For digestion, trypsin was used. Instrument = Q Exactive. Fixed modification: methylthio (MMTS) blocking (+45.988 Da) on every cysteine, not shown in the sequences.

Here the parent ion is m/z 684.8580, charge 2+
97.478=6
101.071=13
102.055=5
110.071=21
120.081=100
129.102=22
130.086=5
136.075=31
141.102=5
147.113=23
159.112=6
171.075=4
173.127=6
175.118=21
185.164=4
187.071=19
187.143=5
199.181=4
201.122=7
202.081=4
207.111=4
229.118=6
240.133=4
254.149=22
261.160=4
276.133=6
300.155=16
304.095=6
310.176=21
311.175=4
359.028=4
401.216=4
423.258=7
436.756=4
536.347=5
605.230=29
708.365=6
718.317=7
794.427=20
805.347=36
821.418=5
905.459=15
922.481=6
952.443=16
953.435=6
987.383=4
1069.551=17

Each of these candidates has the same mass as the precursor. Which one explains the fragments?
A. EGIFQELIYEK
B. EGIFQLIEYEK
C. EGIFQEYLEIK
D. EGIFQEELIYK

Selected: D, EGIFQEELIYK. The matched b and y ions number 6 for A, 6 for B, 6 for C and 9 for D.

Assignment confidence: almost certain, 99%
Assigned peaks:
101.07 → immonium Q
102.06 → a1
120.08 → immonium F
129.10 → y1-H2O
130.09 → y1-NH3
136.08 → immonium Y
147.11 → y1
187.07 → b2
261.16 → internal-IF
276.13 → internal-FQ
300.16 → b3
310.18 → y2
423.26 → y3
536.35 → y4
794.43 → y6
905.46 → y7-NH3
922.48 → y7
1069.55 → y8